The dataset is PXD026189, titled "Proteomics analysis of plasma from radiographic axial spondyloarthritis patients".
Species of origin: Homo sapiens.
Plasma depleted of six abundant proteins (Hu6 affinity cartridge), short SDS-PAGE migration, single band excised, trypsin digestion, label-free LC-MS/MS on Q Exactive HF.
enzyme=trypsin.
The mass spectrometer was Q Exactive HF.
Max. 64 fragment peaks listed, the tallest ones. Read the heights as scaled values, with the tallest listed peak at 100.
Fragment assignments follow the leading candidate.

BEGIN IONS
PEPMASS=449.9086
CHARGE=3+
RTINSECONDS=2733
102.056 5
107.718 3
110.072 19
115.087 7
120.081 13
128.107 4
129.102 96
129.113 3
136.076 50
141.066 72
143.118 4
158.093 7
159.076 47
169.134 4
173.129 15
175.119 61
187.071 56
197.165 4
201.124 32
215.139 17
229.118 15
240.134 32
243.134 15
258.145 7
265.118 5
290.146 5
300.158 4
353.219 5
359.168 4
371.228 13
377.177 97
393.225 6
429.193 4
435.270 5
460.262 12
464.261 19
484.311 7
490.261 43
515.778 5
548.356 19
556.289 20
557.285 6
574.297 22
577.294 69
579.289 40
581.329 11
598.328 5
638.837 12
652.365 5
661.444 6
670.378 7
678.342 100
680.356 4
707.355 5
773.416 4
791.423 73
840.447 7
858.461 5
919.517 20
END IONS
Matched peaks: 102.06: imm(E) | 129.11: imm(R) | 158.09: y1-17 | 159.08: a2 | 173.13: SL-28 internal | 175.12: y1 | 187.07: b2 | 201.12: SL internal | 215.14: LT internal | 229.12: DL internal | 240.13: EK-18 internal | 243.13: LE internal | 258.15: EK internal | 290.15: y2 | 300.16: b3 | 353.22: LEK-18 internal | 359.17: y3-18 | 371.23: LEK internal | 377.18: y3 | 429.19: b4 | 460.26: y8(2+) | 484.31: LEKL internal | 490.26: y4 | 515.78: y9-18(2+) | 557.29: b5 | 577.29: y5 | 581.33: y10(2+) | 638.84: y11(2+) | 652.37: b6-18 | 670.38: b6 | 678.34: y6 | 773.42: y7-18 | 791.42: y7 | 840.45: b8-18 | 858.46: b8 | 919.52: y8
Candidate sequences:
1. ADLEKLTSLSDR (99%)
Formula: C56H98N16O22
Calculated monoisotopic mass: 1346.7042 Da
Precursor error: -0.1 ppm
Matched intensity: 66%
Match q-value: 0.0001
Observed mass: 1346.704 Da